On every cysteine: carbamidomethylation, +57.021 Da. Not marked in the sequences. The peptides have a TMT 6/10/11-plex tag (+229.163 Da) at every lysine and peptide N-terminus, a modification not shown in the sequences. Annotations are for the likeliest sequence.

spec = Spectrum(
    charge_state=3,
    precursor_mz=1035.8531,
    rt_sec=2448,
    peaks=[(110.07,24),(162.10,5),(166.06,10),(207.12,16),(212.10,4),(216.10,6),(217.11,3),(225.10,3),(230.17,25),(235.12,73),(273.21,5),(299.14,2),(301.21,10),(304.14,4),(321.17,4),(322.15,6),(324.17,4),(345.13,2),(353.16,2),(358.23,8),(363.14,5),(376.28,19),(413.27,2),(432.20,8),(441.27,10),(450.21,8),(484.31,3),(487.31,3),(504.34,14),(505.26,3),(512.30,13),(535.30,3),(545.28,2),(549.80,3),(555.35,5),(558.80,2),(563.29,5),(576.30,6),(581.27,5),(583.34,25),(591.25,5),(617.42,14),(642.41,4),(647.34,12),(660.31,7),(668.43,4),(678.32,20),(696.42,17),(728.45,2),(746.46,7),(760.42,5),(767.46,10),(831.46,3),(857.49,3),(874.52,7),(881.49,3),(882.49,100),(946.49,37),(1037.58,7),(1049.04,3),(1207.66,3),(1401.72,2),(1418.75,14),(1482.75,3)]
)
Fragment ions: 376.28 y1+; 504.34 y2+; 617.42 y3+; 746.46 y4+; 874.52 y5+; 1037.58 y6+; 1482.75 y10+; 301.21 b1+; 358.23 b2+; 505.26 b3+; 576.30 b4+; 647.34 b5+; 760.42 b6+; 831.46 b7+; 946.49 b8+; 487.31 y2-NH3+; 728.45 y4-H2O+; 857.49 y5-NH3+; 1207.66 y8-CH4SO+; 1418.75 y10-CH4SO+; 441.27 b3-CH4SO+; 512.30 b4-CH4SO+; 583.34 b5-CH4SO+; 696.42 b6-CH4SO+; 767.46 b7-CH4SO+; 882.49 b8-CH4SO+; 273.21 a1+; 299.14 int(PNS); 304.14 int(PHS-H2O); 322.15 int(PHS); 353.16 int(HSQ); 450.21 int(PHSQ); 563.29 int(PHSQL); 678.32 int(PHSQLD); 110.07 imm(H); 230.17 intact tag
Candidate: AGM[+15.9949]AAIADPHSQLDPNSM[+15.9949]YQELQK (99%)
Chemical formula: C127[13C]8H215N33[15N]2O44S2
Calculated monoisotopic mass: 3104.5313 Da
Backbone bonds with an ion: 15 of 23
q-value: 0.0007
Source protein: Long-chain fatty acid transport protein 1 (Slc27a1, Q60714)
Location: 551-574
Organism: Mus musculus
Neutral mass: 3104.537 Da

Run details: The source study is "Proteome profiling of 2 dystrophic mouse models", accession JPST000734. Organism(s): Mus musculus. Recorded for this sample: strain: C57BL/6 background; material: tibialis anterior muscle; health: mixed: healthy and Duchenne muscular dystrophy models; multiplexed genotypes: wild type, mdx, mdx52 (3 mice each); fraction: IEF fraction 43. Proteolysis was carried out with trypsin. MS instrument: Q Exactive | fragmentation: HCD.